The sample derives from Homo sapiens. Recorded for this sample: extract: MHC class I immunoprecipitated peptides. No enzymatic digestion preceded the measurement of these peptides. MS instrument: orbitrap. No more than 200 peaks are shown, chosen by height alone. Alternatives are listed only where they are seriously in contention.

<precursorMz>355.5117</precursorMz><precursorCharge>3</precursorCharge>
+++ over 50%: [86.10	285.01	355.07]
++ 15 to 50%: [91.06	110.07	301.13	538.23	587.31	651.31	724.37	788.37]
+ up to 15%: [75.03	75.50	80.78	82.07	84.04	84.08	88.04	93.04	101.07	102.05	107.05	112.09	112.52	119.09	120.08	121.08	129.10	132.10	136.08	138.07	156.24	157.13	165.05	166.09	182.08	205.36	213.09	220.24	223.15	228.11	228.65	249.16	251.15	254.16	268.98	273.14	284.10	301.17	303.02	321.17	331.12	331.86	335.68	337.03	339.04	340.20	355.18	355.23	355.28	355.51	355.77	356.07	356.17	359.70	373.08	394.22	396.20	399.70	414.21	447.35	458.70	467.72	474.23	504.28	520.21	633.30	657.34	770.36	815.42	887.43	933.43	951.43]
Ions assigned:
y1: 132.10
y4: 504.28
y5: 651.31
y6: 788.37
y7: 951.43
b3: 414.21
b7: 933.43
y5-CH4SO: 587.31
y5-H2O: 633.30
y6-CH4SO: 724.37
y6-H2O: 770.36
y7-CH4SO: 887.43
b3-H2O: 396.20
b7-NH3++: 458.70
a2: 249.16
precursor+++: 355.51
int. YH-CO: 273.14
int. YH: 301.13
imm. E-H2O: 84.04
imm. L/I: 86.10
imm. E: 102.05
imm. H: 110.07
imm. R-NH3: 112.09
imm. Y: 136.08
Best match: LYHM[Oxidation]ERSL - 99%
Chemical formula: C46H73N13O14S | Intensity explained: 48% | Bond coverage: 5 of 7 | Measured neutral mass: 1063.513 Da | Residues the ladder does not order: E5-S7